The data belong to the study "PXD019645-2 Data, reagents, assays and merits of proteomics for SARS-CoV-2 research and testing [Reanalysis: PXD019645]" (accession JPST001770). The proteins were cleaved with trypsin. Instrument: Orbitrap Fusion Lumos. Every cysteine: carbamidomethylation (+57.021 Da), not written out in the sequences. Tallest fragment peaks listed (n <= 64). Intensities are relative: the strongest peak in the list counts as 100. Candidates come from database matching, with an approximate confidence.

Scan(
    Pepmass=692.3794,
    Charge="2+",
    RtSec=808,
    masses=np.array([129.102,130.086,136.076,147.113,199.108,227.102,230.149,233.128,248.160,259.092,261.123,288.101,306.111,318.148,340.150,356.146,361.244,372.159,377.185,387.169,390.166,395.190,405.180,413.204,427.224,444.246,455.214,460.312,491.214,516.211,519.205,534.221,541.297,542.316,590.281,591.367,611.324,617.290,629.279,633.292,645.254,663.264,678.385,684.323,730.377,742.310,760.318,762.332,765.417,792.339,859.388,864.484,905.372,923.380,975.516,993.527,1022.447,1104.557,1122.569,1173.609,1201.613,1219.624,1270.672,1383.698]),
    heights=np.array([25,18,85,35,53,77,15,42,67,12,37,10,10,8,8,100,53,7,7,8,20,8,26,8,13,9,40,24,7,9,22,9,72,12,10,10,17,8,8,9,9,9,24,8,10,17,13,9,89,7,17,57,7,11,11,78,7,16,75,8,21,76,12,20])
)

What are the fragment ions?
129.102 -> y(1)-H2O; 130.086 -> y(1)-NH3; 147.113 -> y(1); 444.246 -> y(4); 541.297 -> y(5); 617.290 -> b(6); 730.377 -> b(7); 864.484 -> y(8)-H2O; 1173.609 -> y(11); 1219.624 -> b(12)-H2O; 1270.672 -> y(12)

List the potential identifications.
{"LPSGFDLIPPAEK": "99%"}

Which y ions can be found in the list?
y1, y4, y5, y11 and y12.

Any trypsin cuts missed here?
No.

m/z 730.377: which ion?
Ion: b(7). m/z: 730.377. Corresponds to the first 7 residues (LPSGFDL), charge 1+.